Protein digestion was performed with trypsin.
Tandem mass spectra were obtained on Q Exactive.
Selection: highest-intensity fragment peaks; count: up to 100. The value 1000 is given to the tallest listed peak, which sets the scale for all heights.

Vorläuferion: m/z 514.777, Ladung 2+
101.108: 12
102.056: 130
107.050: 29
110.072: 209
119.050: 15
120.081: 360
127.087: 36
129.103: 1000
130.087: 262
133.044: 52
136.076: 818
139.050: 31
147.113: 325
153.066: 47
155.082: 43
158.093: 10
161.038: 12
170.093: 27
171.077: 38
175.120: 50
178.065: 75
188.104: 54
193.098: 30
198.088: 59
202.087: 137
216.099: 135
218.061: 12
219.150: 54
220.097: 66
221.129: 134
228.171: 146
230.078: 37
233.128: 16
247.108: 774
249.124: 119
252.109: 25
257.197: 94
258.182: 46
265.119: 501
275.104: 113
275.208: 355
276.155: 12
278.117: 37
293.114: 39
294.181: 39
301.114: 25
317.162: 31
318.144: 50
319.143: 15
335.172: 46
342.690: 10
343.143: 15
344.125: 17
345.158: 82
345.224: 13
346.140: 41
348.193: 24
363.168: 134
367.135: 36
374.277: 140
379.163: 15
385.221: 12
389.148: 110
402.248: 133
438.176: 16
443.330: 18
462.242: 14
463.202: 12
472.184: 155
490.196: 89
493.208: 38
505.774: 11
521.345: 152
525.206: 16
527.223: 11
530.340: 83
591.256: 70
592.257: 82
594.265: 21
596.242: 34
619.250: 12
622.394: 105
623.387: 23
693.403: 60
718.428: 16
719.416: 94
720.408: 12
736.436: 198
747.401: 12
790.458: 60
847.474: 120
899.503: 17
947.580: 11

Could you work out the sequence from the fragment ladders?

Precursor m/z 514.777 at 2+ works out to 1027.539 Da neutral mass.

y ions: C-terminus first, starting mass water plus a proton (19.018):
y1 147.113: +128.095 = K
y2 275.208: +128.095 = K
y3 374.277: +99.069 = V
y4 521.345: +147.068 = F
y5 622.394: +101.049 = T
y6 736.436: +114.042 = N
y7 899.503: +163.067 = Y
Delta (MH+ - last y): 129.04 = E

Answer: the peptide is EYNTFVKK, with calculated mass 1027.534 Da.

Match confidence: confident
Fragment annotation: {"101.108": "immonium K", "102.056": "a1", "120.081": "immonium F", "129.103": "y1-H2O", "130.087": "y1-NH3", "136.076": "immonium Y", "147.113": "y1", "188.104": "int NT-CO", "198.088": "int NT-H2O", "216.099": "int NT", "221.129": "int TF-CO", "228.171": "int VK", "249.124": "int TF", "257.197": "y2-H2O", "258.182": "y2-NH3", "265.119": "a2", "275.104": "b2-H2O", "275.208": "y2", "278.117": "int YN", "293.114": "b2", "345.158": "int NTF-H2O", "348.193": "int TFV", "363.168": "int NTF", "374.277": "y3", "379.163": "a3", "389.148": "b3-H2O", "490.196": "b4-H2O", "505.774": "prec-H2O++", "521.345": "y4", "622.394": "y5", "718.428": "y6-H2O", "719.416": "y6-NH3", "736.436": "y6", "899.503": "y7"}